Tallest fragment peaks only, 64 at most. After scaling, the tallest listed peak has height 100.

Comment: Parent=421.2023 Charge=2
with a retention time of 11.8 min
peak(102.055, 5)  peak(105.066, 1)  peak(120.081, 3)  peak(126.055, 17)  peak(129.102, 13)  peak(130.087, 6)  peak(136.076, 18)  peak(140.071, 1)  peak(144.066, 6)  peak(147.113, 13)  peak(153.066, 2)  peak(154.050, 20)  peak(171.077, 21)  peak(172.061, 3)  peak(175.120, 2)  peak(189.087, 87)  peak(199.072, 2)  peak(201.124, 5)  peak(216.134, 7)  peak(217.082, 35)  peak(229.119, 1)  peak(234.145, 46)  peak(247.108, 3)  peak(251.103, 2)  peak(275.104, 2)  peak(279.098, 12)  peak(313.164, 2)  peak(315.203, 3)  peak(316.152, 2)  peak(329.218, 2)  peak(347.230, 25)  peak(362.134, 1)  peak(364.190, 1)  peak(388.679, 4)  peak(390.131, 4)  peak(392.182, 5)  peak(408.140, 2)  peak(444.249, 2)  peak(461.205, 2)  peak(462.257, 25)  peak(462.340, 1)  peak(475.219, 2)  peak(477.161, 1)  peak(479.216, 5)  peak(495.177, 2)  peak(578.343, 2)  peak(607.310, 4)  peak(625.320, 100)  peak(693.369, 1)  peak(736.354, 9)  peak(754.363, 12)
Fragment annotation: 102.055 imm(E); 129.102 y1-H2O; 130.087 y1-NH3; 136.076 imm(Y); 147.113 y1; 189.087 a2; 199.072 b2-H2O; 201.124 int(IS); 216.134 y2-H2O; 217.082 b2; 229.119 int(DI); 234.145 y2; 251.103 int(YD-CO); 279.098 int(YD); 313.164 y5^2; 316.152 int(DIS); 329.218 y3-H2O; 347.230 y3; 362.134 b3-H2O; 390.131 int(EYD-H2O); 392.182 int(YDI); 408.140 int(EYD); 444.249 y4-H2O; 462.257 y4; 477.161 b4-H2O; 479.216 int(YDIS); 495.177 b4; 607.310 y5-H2O; 625.320 y5; 736.354 y6-H2O; 754.363 y6
Match: SEYDISK, probability 99%
PTMs: none | Formula: C36H56N8O15 | Theoretical neutral mass: 840.3865 Da | Precursor mass error: +4.2 ppm | Explained intensity: 83% | Backbone bonds with an ion: 6 of 6 | From protein: Phosphoribosylaminoimidazole-succinocarboxamide synthase (purC, Q6LZT3)

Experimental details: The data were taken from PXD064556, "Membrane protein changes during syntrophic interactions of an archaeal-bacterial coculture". Species in the dataset: Nitratidesulfovibrio vulgaris str. Hildenborough and Methanococcus maripaludis S2. The sample: treatment: monoculture; material: whole cells; medium: CCMA medium, anaerobic, 37 °C; time: stationary phase. The digestion used trypsin. Data were collected with HCD fragmentation on Orbitrap Exploris 480.